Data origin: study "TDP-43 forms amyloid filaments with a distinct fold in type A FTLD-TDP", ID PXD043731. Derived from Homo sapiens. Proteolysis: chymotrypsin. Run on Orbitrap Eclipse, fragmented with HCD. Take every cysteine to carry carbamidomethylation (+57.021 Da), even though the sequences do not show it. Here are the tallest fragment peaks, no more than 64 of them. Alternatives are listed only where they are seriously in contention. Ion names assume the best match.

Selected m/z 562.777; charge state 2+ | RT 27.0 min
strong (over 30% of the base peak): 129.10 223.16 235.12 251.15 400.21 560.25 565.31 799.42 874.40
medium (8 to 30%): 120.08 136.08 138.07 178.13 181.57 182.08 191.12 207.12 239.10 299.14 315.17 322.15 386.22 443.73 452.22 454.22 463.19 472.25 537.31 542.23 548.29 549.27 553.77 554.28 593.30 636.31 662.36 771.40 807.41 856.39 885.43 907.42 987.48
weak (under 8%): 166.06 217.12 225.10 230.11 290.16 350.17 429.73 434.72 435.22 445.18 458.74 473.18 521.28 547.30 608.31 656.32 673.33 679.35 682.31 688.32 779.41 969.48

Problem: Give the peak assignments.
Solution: a2 (223.16); b2 (251.15); y5 (560.25); b5 (565.31); internal-PH (235.12); b7^2 (400.21); y8 (874.40); b7 (799.42); immonium Y (136.08); b6 (662.36); internal-PH-CO (207.12); y1 (182.08); b4 (452.22); y9 (987.48); y5-H2O (542.23); y4 (463.19); a5 (537.31); b8^2 (443.73); precursor-H2O^2 iso1 (554.28); y8-H2O (856.39); internal-PHS (322.15); b5-NH3 (548.29); precursor-H2O^2 (553.77); y2 (239.10); internal-LSN (315.17); y6 (673.33); internal-HS (225.10); b5-H2O (547.30); y4-H2O (445.18); y9-H2O (969.48); b8-H2O^2 iso1 (435.22); b8-H2O^2 (434.72)

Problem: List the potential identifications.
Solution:
1. HLSNLPHSGY: 99%

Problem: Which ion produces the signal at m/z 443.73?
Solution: The m/z 443.73 peak is b8^2, meaning the first 8 residues (HLSNLPHS), charge 2+.

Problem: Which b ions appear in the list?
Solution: b2, b4, b5, b6, b7 and b8.

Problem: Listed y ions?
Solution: y1, y2, y4, y5, y6, y8 and y9.

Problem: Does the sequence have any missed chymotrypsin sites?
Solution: After L2; 1 in total.